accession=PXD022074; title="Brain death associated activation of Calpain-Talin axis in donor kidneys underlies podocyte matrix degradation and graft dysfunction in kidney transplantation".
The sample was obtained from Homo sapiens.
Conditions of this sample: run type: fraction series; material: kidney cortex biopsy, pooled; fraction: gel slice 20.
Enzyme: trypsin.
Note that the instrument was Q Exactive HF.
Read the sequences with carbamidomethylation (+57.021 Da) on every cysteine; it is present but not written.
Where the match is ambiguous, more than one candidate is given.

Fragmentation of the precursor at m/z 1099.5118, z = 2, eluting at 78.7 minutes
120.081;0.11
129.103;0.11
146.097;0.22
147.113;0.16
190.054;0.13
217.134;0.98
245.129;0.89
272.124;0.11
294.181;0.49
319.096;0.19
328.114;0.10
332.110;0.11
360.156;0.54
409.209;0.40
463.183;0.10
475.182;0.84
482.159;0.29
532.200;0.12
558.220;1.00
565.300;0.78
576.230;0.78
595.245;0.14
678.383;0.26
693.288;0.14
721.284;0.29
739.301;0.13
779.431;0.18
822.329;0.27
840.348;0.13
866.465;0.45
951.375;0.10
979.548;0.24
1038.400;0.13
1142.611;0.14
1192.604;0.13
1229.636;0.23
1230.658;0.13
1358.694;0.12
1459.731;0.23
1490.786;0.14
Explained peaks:
ion	m/z
b5-H2O	558.220
a2	217.134
b2	245.129
b4	475.182
y5	565.300
b5	576.230
b3	360.156
y2	294.181
y8	866.465
y3	409.209
b6-H2O	721.284
b7-H2O	822.329
y6	678.383
y9	979.548
y13	1459.731
y11	1229.636
a1	146.097
y7	779.431
y1	147.113
y10	1142.611
b7	840.348
b6	739.301
b9-H2O	1038.400
y12	1358.694
immonium F	120.081
y1-H2O	129.103
DDT internal	332.110
GVD internal	272.124
b8-H2O	951.375
Putative peptide: (+26)-FADDTYTESYISTIGVDFK (90%)
Mods: an acetaldehyde adduct on the N-terminus
Bond coverage: 16 of 18
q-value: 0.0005
Residues the ladder does not order: F1-A2, G15-V16